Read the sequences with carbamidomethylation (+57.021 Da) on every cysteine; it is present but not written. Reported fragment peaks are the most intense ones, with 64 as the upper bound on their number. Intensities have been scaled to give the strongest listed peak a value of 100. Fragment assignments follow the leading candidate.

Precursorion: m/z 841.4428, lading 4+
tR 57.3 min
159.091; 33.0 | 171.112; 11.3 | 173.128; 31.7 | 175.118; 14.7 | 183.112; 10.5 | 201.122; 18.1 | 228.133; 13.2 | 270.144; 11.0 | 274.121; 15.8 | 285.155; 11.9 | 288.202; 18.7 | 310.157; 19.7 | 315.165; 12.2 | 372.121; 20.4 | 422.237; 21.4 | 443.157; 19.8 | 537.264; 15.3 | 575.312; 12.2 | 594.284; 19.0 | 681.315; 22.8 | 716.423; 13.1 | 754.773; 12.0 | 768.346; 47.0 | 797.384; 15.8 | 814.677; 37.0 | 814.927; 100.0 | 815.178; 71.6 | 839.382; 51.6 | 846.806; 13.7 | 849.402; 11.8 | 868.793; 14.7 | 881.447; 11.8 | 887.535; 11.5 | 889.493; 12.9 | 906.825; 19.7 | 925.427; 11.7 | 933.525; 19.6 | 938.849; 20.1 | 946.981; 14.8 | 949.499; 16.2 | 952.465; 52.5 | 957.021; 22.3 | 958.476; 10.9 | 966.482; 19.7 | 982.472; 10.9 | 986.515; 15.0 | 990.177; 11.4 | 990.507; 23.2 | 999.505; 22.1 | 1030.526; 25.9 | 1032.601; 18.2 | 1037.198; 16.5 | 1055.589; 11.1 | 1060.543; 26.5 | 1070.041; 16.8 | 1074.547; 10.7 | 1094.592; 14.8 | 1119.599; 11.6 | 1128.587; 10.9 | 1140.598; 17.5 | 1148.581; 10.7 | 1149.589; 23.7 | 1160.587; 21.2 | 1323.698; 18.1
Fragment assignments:
* 183.112 = y3^2 +FAK
* 422.237 = y4 +G
* 537.264 = y5 +N(+0.98)
* 594.284 = y6 +G
* 681.315 = y7 +S
* 768.346 = y8 +S
* 839.382 = y9 +A
* 952.465 = y10 +L
* 933.525 = b9
* 1032.601 = b10 +V
* 957.021 = b18^2
* 201.122 = y2-NH3
* 1140.598 = b22-H2O^2
* 315.165 = int(NSI)
Peptide candidates:
1) VSSALSKLFVYGALKYGQPSNSILASSGN(+0.98)GFAK, 0.90
PTMs: deamidation on N29 | Molecular formula: C153H240N38O47 | Bonds covered: 11 of 32 | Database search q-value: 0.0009 | Source protein: Troponin C-akin-1 protein (Tina-1, Q9W0Y1) | Location: 7-39 | Organism: Drosophila melanogaster | Stretches of unproven order: V1-F9, Y11-Q18, P19-I23, F31-K33

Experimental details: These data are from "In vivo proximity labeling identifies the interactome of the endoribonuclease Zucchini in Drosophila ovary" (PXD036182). The sample under study is from Drosophila melanogaster. Experimental condition: material: ovary; genotype: transgenic Zucchini-TurboID; treatment: bait: Zucchini-TurboID; extract: streptavidin-enriched biotinylated peptides. Proteins were proteolysed with trypsin. Fragment spectra were generated by HCD and measured on Orbitrap Eclipse.